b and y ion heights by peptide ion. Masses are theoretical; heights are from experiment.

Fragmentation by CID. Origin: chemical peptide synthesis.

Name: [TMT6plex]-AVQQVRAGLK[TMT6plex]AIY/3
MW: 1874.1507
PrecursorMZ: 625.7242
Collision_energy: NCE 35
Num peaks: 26
295.165 2 y2
301.207 34 b1
400.276 43 b2
447.287 2 y6^2
456.285 30 b6^2
482.805 14 y7^2
491.803 9 b7^2
520.314 7 b8^2
528.334 100 b3
560.856 9 y8^2
576.856 5 b9^2
610.390 14 y9^2
656.393 82 b4
674.419 11 y10^2
723.460 25 y4
738.448 64 y11^2
755.461 75 b5
787.983 48 y12^2
791.004 18 b11^2
836.544 14 y5
847.546 5 b12^2
893.566 32 y6
911.562 2 b6
964.603 45 y7
1120.704 2 y8
1152.705 5 b9

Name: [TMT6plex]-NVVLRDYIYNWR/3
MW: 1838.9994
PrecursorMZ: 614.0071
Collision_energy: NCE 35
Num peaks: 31
175.119 2 y1
344.213 17 b1
361.198 6 y2
376.198 9 y5^2
406.271 14 b5^2
443.282 22 b2
457.730 2 y6^2
463.785 76 b6^2
475.241 10 y3
515.243 3 y7^2
542.350 36 b3
545.316 20 b7^2
593.294 11 y8^2
601.858 15 b8^2
638.305 42 y4
649.836 3 y9^2
655.434 17 b4
683.390 34 b9^2
699.370 8 y10^2
740.411 100 b10^2
748.904 17 y11^2
751.389 22 y5
811.535 4 b5
833.451 29 b11^2
914.452 32 y6
926.562 2 b6
1029.479 18 y7
1089.625 2 b7
1185.580 1 y8
1202.709 2 b8
1479.816 2 b10

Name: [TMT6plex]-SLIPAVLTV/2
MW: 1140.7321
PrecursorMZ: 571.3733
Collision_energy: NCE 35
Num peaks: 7
219.134 46 y2
332.218 38 y3
543.370 77 b3
599.376 69 y6
711.460 15 b5
810.529 92 b6
923.613 100 b7

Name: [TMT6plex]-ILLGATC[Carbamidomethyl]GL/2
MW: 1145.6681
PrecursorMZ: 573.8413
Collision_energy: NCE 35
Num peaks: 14
189.123 7 y2
343.254 23 b1
349.154 72 y3
450.202 77 y4
456.338 55 b2
521.239 16 y5
569.422 4 b3
626.444 11 b4
691.344 28 y7
697.481 100 b5
798.529 92 b6
804.428 19 y8
958.559 34 b7
1015.581 27 b8

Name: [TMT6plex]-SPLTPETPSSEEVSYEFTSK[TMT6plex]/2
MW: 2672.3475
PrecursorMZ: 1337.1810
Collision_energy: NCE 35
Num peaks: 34
376.276 2 y1
463.308 11 y2
527.339 25 b3
564.355 12 y3
628.387 77 b4
711.424 27 y4
725.440 1 b5
811.393 1 y12^2
840.466 22 y5
854.482 34 b6
859.920 4 y13^2
910.444 5 y14^2
955.530 36 b7
1003.530 19 y6
1023.491 30 y16^2
1074.015 9 y17^2
1090.562 60 y7
1139.615 6 b9
1179.083 35 y19^2
1189.630 28 y8
1226.647 4 b10
1318.673 19 y9
1355.689 6 b11
1447.715 9 y10
1484.732 14 b12
1534.747 14 y11
1583.800 17 b13
1621.779 8 y12
1670.832 7 b14
1718.832 100 y13
1819.880 28 y14
1833.896 4 b15
1948.922 5 y15
1962.938 9 b16

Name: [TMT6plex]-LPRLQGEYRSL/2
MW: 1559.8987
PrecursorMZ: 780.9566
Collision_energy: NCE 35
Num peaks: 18
343.254 13 b1
512.311 4 b7^2
538.298 67 y4
593.843 2 b8^2
596.408 4 b3
609.833 12 y10^2
667.341 2 y5
671.893 24 b9^2
709.492 2 b4
715.409 15 b10^2
724.362 100 y6
837.551 2 b5
852.421 3 y7
894.572 5 b6
965.505 7 y8
1023.615 73 b7
1186.678 3 b8
1218.659 4 y10

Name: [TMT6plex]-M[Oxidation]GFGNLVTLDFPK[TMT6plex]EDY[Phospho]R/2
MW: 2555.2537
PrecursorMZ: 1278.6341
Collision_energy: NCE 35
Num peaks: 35
377.206 1 b1
418.149 21 y2
434.227 1 b2
533.176 5 y3
581.295 3 b3
638.317 3 b4
662.218 3 y4
689.816 2 y8^2
752.360 7 b5
846.416 7 y11^2
865.444 12 b6
948.029 4 b13^2
959.979 1 y13^2
964.512 27 b7
988.490 3 y14^2
1012.550 4 b14^2
1019.476 12 y5
1062.024 5 y15^2
1065.560 9 b8
1070.063 14 b15^2
1090.535 13 y16^2
1116.529 31 y6
1178.644 26 b9
1191.578 12 b16^2
1263.597 82 y7
1293.671 100 b10
1378.624 25 y8
1440.740 15 b11
1491.708 9 y9
1592.756 24 y10
1691.824 10 y11
1804.908 4 y12
1895.050 3 b13
1918.951 2 y13
1975.973 4 y14

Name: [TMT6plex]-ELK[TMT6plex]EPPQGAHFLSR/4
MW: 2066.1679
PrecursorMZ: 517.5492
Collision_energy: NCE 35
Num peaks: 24
175.119 3 y1
262.151 3 y2
330.185 31 y5^2
359.213 3 b1
375.235 19 y3
394.214 6 y7^2
415.281 11 b3^2
479.802 100 b4^2
506.770 28 y9^2
522.303 22 y4
528.329 22 b5^2
555.296 33 y10^2
564.987 11 b11^3
570.328 3 y13^3
602.682 6 b12^3
631.693 17 b13^3
640.884 22 b7^2
659.362 28 y5
669.395 42 b8^2
704.914 58 b9^2
730.399 3 y6
787.421 14 y7
915.480 3 y8
958.597 3 b4

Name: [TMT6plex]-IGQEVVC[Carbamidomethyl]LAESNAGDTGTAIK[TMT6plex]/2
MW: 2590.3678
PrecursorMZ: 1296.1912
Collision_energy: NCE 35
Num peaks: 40
376.276 25 y1
400.276 4 b2
489.360 19 y2
528.334 15 b3
560.397 11 y3
588.825 2 y10^2
657.377 51 b4
661.445 7 y4
696.862 3 y12^2
718.466 11 y5
732.381 2 y13^2
756.445 50 b5
788.923 2 y14^2
819.514 100 y6
855.514 52 b6
918.472 4 y16^2
934.541 18 y7
968.006 3 y17^2
991.562 38 y8
1015.544 39 b7
1062.599 29 y9
1096.557 5 y19^2
1125.068 6 y20^2
1128.628 49 b8
1176.642 30 y10
1199.666 55 b9
1263.674 91 y11
1328.708 50 b10
1392.717 38 y12
1415.740 21 b11
1463.754 44 y13
1529.783 21 b12
1576.838 15 y14
1600.820 24 b13
1657.842 13 b14
1736.869 44 y15
1772.869 75 b15
1835.937 31 y16
1873.916 9 b16
1935.005 14 y17

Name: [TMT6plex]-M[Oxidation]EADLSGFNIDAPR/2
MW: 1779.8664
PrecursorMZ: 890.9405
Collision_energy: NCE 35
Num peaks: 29
272.172 3 y2
343.209 97 y3
377.206 15 b1
416.719 2 y7^2
445.230 1 y8^2
458.236 11 y4
488.746 1 y9^2
506.248 12 b2
545.288 5 y10^2
571.320 4 y5
577.285 15 b3
602.801 4 y11^2
685.363 9 y6
692.312 51 b4
702.841 2 y13^2
805.396 15 b5
832.431 6 y7
949.450 5 b7
976.485 20 y9
1089.569 100 y10
1096.518 8 b8
1204.596 14 y11
1210.561 6 b9
1275.633 23 y12
1323.645 10 b10
1404.675 19 y13
1438.672 82 b11
1509.709 11 b12
1606.762 6 b13

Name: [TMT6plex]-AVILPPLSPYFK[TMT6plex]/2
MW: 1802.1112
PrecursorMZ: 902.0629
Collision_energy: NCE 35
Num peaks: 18
301.207 6 b1
376.276 2 y1
400.276 17 b2
513.360 38 b3
523.344 2 y2
589.345 7 y8^2
626.444 65 b4
723.497 2 b5
783.460 12 y4
870.492 5 y5
933.633 2 b7
983.576 3 y6
1020.665 4 b8
1080.629 7 y7
1177.682 100 y8
1290.766 13 y9
1403.850 6 y10
1502.918 2 y11

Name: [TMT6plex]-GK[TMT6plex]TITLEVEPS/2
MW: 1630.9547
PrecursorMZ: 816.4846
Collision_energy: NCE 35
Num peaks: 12
480.318 2 b5^2
536.860 3 b6^2
601.381 22 b7^2
650.916 21 b8^2
715.437 100 b9^2
745.497 1 b3
763.963 8 b10^2
959.629 1 b5
1072.713 1 b6
1201.756 2 b7
1300.824 3 b8
1429.867 4 b9

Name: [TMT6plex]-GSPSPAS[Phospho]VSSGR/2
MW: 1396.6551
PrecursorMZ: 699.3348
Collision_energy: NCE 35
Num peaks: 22
232.140 3 y2
287.192 14 b1
319.172 12 y3
372.158 1 y7^2
374.224 50 b2
406.204 43 y4
471.276 20 b3
505.273 100 y5
556.243 2 y11^2
558.308 59 b4
655.361 15 b5
672.271 31 y6
726.398 15 b6
743.308 15 y7
840.361 30 y8
893.397 5 b7
927.393 36 y9
992.465 1 b8
1024.446 25 y10
1079.497 2 b9
1111.478 4 y11
1223.551 6 b11

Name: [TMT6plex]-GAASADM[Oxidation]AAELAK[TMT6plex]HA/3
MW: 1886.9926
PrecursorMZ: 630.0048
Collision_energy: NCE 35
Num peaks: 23
227.114 9 y2
292.690 5 y3^2
328.208 5 y4^2
384.750 16 y5^2
429.266 30 b3
449.271 5 y6^2
484.790 5 y7^2
520.309 5 y8^2
584.372 32 y3
587.335 9 b5
593.826 9 y9^2
651.340 2 y10^2
655.409 34 y4
702.362 25 b6
730.374 2 y12^2
768.493 18 y5
831.450 100 b13^2
849.397 9 b7
897.536 14 y6
920.435 11 b8
968.573 5 y7
991.472 5 b9
1120.514 9 b10